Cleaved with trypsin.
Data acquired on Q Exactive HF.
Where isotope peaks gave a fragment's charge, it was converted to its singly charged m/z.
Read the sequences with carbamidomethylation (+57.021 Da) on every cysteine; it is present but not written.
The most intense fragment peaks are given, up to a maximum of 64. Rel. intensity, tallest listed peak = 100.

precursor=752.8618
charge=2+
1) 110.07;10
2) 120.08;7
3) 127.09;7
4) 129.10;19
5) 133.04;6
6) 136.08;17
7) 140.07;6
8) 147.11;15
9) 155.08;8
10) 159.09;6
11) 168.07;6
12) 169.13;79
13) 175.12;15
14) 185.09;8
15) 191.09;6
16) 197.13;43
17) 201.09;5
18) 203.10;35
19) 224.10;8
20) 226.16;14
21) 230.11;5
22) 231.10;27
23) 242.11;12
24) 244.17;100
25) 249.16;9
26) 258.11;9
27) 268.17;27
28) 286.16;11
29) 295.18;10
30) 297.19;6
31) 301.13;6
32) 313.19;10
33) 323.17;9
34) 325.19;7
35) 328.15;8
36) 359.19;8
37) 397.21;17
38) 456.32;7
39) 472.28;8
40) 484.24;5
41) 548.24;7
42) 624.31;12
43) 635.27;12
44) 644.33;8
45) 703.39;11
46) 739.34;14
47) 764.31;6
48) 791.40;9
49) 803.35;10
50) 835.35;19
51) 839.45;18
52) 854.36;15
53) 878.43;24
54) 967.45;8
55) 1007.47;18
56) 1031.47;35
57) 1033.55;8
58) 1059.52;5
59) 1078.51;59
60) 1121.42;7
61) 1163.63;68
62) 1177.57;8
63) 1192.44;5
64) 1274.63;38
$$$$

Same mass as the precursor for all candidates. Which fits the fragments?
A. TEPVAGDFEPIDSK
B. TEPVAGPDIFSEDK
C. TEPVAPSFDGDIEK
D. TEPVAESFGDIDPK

Select D (TEPVAESFGDIDPK). Matching the b and y ions to the spectrum gives 7 for A, 7 for B, 7 for C and 13 for D.

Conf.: firm
Assigned peaks: 120.08 -> immonium F | 129.10 -> y1-H2O | 147.11 -> y1 | 203.10 -> a2 | 226.16 -> y2-H2O | 231.10 -> b2 | 244.17 -> y2 | 268.17 -> int. PVA | 328.15 -> b3 | 359.19 -> y3 | 397.21 -> int. EPVA | 472.28 -> y4 | 484.24 -> int. PVAES | 644.33 -> y6 | 791.40 -> y7 | 878.43 -> y8 | 1007.47 -> y9 | 1078.51 -> y10 | 1177.57 -> y11 | 1274.63 -> y12